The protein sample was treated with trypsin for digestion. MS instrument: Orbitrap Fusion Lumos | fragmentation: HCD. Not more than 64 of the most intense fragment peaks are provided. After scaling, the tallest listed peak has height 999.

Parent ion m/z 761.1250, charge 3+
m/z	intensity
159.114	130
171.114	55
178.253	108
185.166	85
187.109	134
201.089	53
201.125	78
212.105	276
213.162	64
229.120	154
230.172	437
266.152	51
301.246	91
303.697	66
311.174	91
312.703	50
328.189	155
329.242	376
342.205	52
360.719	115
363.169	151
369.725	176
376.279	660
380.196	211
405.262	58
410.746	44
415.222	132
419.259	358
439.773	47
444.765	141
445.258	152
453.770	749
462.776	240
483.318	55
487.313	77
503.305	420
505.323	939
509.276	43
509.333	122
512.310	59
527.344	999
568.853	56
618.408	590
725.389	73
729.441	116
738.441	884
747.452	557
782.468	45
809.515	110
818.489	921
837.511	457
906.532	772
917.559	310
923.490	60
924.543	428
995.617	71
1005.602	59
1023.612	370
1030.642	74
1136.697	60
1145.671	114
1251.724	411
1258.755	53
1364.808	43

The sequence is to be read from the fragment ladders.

Precursor m/z = 761.1250, charge = 3+, neutral mass = 2280.353 Da.

From a start of water plus a proton (19.018), the y ions read from the C-terminal end:
y1 376.279: +357.261 = K(+229.16)
y2 505.323: +129.044 = E
y3 618.408: +113.085 = L/I
y4 747.452: +129.044 = E
y5 818.489: +71.037 = A
y6 917.559: +99.070 = V
y7 1030.642: +113.083 = L/I
y8 1145.671: +115.029 = D
y9 1258.755: +113.084 = L/I
The gap from the last y ion to the whole peptide (MH+) is 1022.61, which corresponds to an open gap

Reading the b ions from the N-terminus, with a proton (1.007) as the start:
b1 329.242: +328.235 = V with the terminal +229.16
b3 527.344: +198.102 = a gap (could be P + T, in either order)
b5 738.441: +211.097 = a gap (could be N + P, in either order)
b6 837.511: +99.070 = V
b7 924.543: +87.032 = S
b8 1023.612: +99.069 = V
b9 1136.697: +113.085 = L/I
b10 1251.724: +115.027 = D
b11 1364.808: +113.084 = L/I

That gives (tmt)-V[198.102][211.097]VSVLDLVAELEK(tmt); these steps do not settle the rest. Each L may be isoleucine.

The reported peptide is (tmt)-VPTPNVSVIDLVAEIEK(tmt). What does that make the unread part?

198.102 Da is PT, whose residues add up to 198.100.
211.097 Da is PN, whose residues add up to 211.096.
Total: 2280.335 Da calculated, 2280.353 Da from the precursor.

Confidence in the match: secure, 99%
Assignments: 376.279: y1; 505.323: y2; 618.408: y3; 747.452: y4; 818.489: y5; 917.559: y6; 1030.642: y7; 1145.671: y8; 1258.755: y9; 329.242: b1; 527.344: b3; 738.441: b5; 837.511: b6; 924.543: b7; 1023.612: b8; 1136.697: b9; 1251.724: b10; 1364.808: b11; 487.313: y2-H2O; 729.441: y4-H2O; 509.333: b3-H2O; 906.532: b7-H2O; 1005.602: b8-H2O; 301.246: a1; 809.515: a6; 995.617: a8; 159.114: int. VS-CO; 171.114: int. VA; 185.166: int. VI-CO; 187.109: int. VS; 201.089: int. AE; 201.125: int. ID-CO; 212.105: int. PN; 213.162: int. VI; 229.120: int. ID; 311.174: int. PNV; 328.189: int. VID; 342.205: int. IDL; 415.222: int. SVID; 509.276: int. PTPNV; 230.172: cleaved tag